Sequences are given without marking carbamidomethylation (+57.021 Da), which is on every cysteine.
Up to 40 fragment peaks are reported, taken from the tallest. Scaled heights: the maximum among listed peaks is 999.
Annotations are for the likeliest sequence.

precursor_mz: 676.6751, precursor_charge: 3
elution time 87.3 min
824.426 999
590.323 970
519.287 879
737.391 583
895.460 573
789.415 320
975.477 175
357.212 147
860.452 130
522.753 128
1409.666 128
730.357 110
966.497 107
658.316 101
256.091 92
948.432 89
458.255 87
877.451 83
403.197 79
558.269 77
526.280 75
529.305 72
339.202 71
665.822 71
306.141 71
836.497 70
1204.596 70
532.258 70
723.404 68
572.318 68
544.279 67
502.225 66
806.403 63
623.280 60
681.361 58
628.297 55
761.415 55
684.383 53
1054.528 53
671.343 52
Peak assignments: 306.141 is int(ASF) | 339.202 is b_3-H2O+ | 357.212 is b_3+ | 403.197 is int(SMIA) | 458.255 is b_4+ | 519.287 is y_5+ | 522.753 is b_10-H2O++ | 558.269 is b_11-H2O++ | 572.318 is y_6-H2O+ | 590.323 is y_6+ | 658.316 is b_6-H2O+ | 737.391 is y_7+ | 761.415 is a_7+ | 789.415 is b_7+ | 824.426 is y_8+ | 860.452 is b_8+ | 877.451 is y_9-H2O+ | 895.460 is y_9+ | 966.497 is y_10+ | 975.477 is b_9+
Match: DKLTSMIADSAASFAGSLSR
Confidence: secure
Close rivals: none
Theoretical neutral mass: 2026.9994 Da
Precursor mass error: +2.0 ppm
Share of listed intensity explained: 80%
Cleavages seen: 11 of 19
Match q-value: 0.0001
Precursor neutral mass: 2027.003 Da
Order not fixed by the main ion series: D1-L3, S5-I7, G16-R20

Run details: Digestion of the proteins employed trypsin. Instrument | timsTOF Pro.